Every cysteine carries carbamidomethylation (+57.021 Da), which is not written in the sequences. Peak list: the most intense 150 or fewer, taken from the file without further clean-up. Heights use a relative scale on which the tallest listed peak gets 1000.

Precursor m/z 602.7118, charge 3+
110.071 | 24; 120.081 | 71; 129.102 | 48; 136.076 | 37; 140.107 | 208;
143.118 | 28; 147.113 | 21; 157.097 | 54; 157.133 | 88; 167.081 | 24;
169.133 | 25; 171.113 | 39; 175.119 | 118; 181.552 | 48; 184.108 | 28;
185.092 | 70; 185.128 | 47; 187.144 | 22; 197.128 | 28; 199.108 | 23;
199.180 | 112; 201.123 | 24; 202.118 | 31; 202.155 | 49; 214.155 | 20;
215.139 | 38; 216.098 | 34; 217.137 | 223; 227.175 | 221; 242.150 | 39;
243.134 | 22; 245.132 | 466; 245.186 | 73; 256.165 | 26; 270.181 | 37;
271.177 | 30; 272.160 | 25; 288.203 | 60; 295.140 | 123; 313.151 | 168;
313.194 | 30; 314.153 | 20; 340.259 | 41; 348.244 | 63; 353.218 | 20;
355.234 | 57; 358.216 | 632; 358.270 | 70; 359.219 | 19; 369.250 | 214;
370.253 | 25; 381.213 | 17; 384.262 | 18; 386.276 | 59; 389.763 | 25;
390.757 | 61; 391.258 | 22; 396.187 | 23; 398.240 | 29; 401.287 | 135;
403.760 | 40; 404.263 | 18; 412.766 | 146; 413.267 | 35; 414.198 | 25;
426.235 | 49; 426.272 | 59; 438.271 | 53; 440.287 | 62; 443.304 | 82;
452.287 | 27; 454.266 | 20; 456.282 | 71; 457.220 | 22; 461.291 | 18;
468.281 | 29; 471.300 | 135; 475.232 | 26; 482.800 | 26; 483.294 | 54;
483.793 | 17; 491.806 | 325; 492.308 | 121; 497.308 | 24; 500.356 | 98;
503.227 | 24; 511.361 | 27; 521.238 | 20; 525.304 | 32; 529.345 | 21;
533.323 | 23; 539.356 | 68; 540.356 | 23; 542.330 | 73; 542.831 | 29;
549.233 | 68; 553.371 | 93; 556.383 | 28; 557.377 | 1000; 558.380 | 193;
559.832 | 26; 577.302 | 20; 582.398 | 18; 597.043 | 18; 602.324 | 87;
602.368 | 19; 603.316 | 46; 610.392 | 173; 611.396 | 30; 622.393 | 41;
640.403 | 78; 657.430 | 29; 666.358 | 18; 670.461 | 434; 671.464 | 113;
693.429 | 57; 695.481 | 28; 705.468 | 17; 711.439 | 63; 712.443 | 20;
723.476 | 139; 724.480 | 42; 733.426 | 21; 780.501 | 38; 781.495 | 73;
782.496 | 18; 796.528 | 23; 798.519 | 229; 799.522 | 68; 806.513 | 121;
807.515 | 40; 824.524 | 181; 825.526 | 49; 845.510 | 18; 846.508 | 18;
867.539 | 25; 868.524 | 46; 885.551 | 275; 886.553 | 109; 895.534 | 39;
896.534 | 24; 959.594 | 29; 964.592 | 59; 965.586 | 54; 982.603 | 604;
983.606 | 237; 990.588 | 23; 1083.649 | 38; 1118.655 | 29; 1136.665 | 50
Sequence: LAK(prop)K(prop)GLTPSQIGVILR
Posterior probability: 0.90
Lower-ranked matches: none in contention
Modifications: propionylation on K3 and propionylation on K4; Elemental formula: C83H148N22O22; Intensity explained: 68%; Backbone bonds with an ion: 14 of 15; Protein match: Small ribosomal subunit protein uS15 (RPS13, P62277); Protein's organism: Homo sapiens; Residues whose order the peaks leave open: L1-A2
Ion assignments: 557.377: y_5, 982.603: y_9, 670.461: y_6, 491.806: y_9^2, 885.551: y_8, 983.606: y_9 13C, 798.519: y_7, 227.175: internal IL, 369.250: b_3, 558.380: y_5 13C, 824.524: b_7, 610.392: b_5, 313.151: internal PSQ, 412.766: b_7^2, 723.476: b_6, 401.287: y_3, 295.140: internal PSQ-H2O, 806.513: b_7-H2O, 492.308: y_9^2 13C, 175.119: y_1, 671.464: y_6 13C, 199.180: internal IL-CO, 886.553: y_8 13C, 500.356: y_4, 553.371: b_4, 157.133: a_2, 542.330: y_10^2, 781.495: y_7-NH3, 456.282: internal K(prop)GLT, 185.092: internal PS, 539.356: internal K(prop)K(prop)GL, 799.522: y_7 13C, 440.287: internal AK(prop)K(prop), 288.203: y_2, 426.272: internal K(prop)K(prop)G, 964.592: y_9-H2O, 355.234: internal K(prop)GL, 157.097: internal GV, 483.294: y_9-NH3^2, 1136.665: b_10, 426.235: internal PSQI, 825.526: b_7 13C, 129.102: internal GV-CO, 185.128: b_2, 868.524: y_8-NH3, 724.480: b_6 13C, 403.760: b_7-H2O^2, 807.515: b_7-H2O 13C, 171.113: internal GL, 242.150: internal K(prop)G, 1083.649: y_10, 215.139: internal LT, 270.181: internal IGV, 413.267: b_7^2 13C, 216.098: internal SQ, 271.177: y_2-NH3, 611.396: b_5 13C, 398.240: internal QIGV, 1118.655: b_10-H2O, 542.831: y_10^2 13C, 197.128: internal LT-H2O, 695.481: a_6, 143.118: internal GL-CO, 452.287: b_8-H2O^2, 559.832: b_10-H2O^2, 482.800: y_9-H2O^2, 256.165: internal AK(prop), 370.253: b_3 13C, 867.539: y_8-H2O, 272.160: internal GLT, 414.198: internal TPSQ, 167.081: internal PS-H2O, 497.308: internal AK(prop)K(prop)G, 199.108: internal TP, 533.323: y_10-H2O^2, 796.528: a_7, 540.356: internal K(prop)K(prop)GL 13C, 187.144: internal LT-CO, 314.153: internal PSQ 13C, 214.155: internal K(prop)G-CO, 782.496: y_7-NH3 13C, 582.398: a_5, 384.262: y_3-NH3, 404.263: b_7-H2O^2 13C, 461.291: b_8^2, 483.793: y_9-NH3^2 13C, 705.468: b_6-H2O

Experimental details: The study covers Escherichia coli and Homo sapiens. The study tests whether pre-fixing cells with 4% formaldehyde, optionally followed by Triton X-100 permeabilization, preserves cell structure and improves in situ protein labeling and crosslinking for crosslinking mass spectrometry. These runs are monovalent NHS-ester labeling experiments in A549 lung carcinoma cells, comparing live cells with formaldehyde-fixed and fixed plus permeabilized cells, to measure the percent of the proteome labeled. The sample: strain: A549; material: cells; treatment: 4% formaldehyde fixation; dose: 1 mM labeling reagent; time: 30 min labeling; medium: Ham's F-12K with 10% FBS. Cleavage enzyme: trypsin. Spectra from Orbitrap Eclipse, fragmentation method HCD.